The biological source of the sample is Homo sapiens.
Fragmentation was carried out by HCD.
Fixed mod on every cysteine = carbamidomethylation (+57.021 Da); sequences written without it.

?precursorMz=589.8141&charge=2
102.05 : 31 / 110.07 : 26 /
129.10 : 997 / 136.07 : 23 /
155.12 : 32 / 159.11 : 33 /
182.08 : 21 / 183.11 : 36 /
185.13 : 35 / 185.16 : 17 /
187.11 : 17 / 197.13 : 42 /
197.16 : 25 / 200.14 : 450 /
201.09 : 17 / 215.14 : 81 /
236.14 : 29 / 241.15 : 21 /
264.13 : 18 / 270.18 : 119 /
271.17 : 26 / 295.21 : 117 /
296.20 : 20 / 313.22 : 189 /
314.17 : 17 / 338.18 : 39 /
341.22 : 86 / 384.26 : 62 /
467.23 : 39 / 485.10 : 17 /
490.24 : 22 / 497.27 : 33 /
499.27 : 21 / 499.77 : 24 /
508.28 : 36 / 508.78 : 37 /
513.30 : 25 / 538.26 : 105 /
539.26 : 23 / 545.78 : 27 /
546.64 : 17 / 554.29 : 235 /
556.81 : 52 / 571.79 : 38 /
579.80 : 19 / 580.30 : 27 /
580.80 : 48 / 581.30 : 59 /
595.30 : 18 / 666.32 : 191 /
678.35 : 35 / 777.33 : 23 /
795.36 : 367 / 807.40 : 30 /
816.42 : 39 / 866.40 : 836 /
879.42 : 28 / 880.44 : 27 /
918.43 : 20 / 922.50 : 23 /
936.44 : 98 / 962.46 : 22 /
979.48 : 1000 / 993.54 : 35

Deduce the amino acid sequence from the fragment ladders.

The precursor m/z of 589.8141 at charge 2+ translates to a neutral mass of 1177.614 Da.

y series read C-terminus first; origin at water plus a proton (19.018):
y1 182.08: +163.06 = Y
y2 338.18: +156.10 = R
y3 467.23: +129.05 = E
y4 538.26: +71.03 = A
y5 666.32: +128.06 = Q
y6 795.36: +129.04 = E
y7 866.40: +71.04 = A
y8 979.48: +113.08 = L/I
End of the y ladder to MH+: 199.14 = a gap (could be A + K, in either order)

b ladder from the N-terminus, baseline proton = 1.007:
b2 200.14: +199.13 = a gap (could be A + K, in either order)
b3 313.22: +113.08 = L/I
b4 384.26: +71.04 = A
b5 513.30: +129.04 = E

Putting the steps together: [199.13 Da]LAEQAERY. This is not a full sequence. Leu and Ile weigh the same, so both are written L.

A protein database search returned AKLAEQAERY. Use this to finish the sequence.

199.13 = AK (calculated 199.132)
Peptide mass: 1177.609 Da (calculated).

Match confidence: almost certain
Annotation: 182.08 = y1, 338.18 = y2, 467.23 = y3, 538.26 = y4, 666.32 = y5, 795.36 = y6, 866.40 = y7, 979.48 = y8, 490.24 = y8^2+, 554.29 = y9^2+, 200.14 = b2, 313.22 = b3, 384.26 = b4, 513.30 = b5, 499.27 = b9^2+, 962.46 = y8-NH3, 545.78 = y9-NH3^2+, 183.11 = b2-NH3, 295.21 = b3-H2O, 296.20 = b3-NH3, 580.80 = prec-H2O^2+, 581.30 = prec-NH3^2+, 185.13 = internal LA, 201.09 = internal AE, 314.17 = internal LAE, 102.05 = immonium E, 136.07 = immonium Y, 499.77 = b9^2+ 13C